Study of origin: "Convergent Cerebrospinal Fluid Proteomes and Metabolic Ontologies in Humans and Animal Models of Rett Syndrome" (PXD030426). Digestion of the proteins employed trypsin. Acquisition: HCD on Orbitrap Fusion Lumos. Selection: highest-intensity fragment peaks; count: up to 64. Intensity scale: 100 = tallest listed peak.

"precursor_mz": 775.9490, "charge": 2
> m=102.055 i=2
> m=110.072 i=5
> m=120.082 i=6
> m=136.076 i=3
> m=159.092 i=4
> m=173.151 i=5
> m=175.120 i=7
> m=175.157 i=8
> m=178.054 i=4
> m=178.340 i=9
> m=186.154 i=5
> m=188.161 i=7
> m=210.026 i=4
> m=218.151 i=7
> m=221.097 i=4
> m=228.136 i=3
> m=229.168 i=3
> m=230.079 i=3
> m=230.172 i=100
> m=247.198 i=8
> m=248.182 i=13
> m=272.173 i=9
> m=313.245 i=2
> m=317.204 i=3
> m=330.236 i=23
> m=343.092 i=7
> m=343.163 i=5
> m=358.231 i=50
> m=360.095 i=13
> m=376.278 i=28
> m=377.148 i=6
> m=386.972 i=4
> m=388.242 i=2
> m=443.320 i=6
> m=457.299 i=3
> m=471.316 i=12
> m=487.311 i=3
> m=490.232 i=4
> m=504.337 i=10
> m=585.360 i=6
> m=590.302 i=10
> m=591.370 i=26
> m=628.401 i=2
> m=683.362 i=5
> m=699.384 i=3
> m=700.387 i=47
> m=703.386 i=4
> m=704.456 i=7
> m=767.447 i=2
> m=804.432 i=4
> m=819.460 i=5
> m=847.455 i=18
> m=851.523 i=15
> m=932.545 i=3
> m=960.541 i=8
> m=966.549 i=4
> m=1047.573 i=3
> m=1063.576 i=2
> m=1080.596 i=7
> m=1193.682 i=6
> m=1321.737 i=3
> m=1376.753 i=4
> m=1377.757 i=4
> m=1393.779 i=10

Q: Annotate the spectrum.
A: 376.278: y1 +K(+229.16) | 504.337: y2 +Q | 591.370: y3 +S | 704.456: y4 +I | 851.523: y5 +F | 966.549: y6 +D | 1080.596: y7 +N | 1193.682: y8 +I | 358.231: b1 +(+229.16)-Q | 471.316: b2 +I | 585.360: b3 +N | 700.387: b4 +D | 847.455: b5 +F | 960.541: b6 +I | 1047.573: b7 +S | 487.311: y2-NH3 | 1063.576: y7-NH3 | 683.362: b4-NH3 | 330.236: a1 | 443.320: a2 | 819.460: a5 | 932.545: a6 | 767.447: p-NH3^2 | 228.136: IN internal | 230.079: ND internal | 343.163: IND internal | 377.148: NDF internal | 490.232: INDF internal | 120.082: F immonium | 230.172: tag ion

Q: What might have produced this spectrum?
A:
- (+229.16)-QINDFISQK(+229.16): 99%

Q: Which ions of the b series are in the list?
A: b1, b2, b3, b4, b5, b6 and b7.

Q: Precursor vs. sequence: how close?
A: The deviation from the calculated m/z of 775.9508 is -2.3 ppm.

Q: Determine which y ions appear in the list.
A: y1, y2, y3, y4, y5, y6, y7 and y8.